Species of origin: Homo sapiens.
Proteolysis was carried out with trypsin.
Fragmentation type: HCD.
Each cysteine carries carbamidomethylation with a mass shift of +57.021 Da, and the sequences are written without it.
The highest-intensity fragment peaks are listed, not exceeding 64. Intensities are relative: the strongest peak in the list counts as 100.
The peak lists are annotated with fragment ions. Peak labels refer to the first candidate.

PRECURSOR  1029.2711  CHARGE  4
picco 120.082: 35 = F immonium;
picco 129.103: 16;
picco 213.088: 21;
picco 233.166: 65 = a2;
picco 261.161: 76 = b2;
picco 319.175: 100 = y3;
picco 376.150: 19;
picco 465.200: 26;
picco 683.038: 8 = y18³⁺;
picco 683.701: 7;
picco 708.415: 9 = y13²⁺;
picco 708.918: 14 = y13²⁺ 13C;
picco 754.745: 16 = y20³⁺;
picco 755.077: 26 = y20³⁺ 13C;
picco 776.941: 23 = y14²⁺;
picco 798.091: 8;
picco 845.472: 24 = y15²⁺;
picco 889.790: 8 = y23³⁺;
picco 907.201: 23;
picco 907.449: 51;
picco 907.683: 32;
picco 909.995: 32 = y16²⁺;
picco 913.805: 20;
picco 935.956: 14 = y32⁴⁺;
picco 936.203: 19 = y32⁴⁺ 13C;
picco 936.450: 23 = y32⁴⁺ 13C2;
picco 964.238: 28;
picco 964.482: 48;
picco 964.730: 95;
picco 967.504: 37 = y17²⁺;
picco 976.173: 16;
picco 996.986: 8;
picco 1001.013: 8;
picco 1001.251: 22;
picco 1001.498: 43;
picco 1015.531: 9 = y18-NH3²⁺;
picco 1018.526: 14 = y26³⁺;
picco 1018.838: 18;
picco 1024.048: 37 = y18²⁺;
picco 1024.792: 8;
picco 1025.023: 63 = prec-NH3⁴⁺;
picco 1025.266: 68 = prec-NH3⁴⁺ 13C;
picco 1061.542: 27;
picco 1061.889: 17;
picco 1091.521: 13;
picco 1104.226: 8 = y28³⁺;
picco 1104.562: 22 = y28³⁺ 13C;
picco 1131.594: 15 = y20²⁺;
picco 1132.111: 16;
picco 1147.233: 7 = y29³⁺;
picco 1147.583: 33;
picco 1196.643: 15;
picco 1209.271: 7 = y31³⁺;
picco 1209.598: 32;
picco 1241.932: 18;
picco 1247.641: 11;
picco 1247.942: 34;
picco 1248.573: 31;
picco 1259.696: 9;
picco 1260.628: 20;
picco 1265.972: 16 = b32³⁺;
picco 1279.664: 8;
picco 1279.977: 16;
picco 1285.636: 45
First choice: LFLDGEEEKEWAFEESKIDEHHFVAVALRKPDGSR [0.90]
Modifications: none; Elemental formula: C185H277N49O58; Mass error: +7.8 ppm; Intensity explained: 48%; Bond coverage: 15 of 34; Observed mass: 4113.055 Da; Order not fixed by the main ion series: L1-F2, G5-E6, E8-K9, E10-A12, F13-E15, S16-K17, F23-D32, G33-R35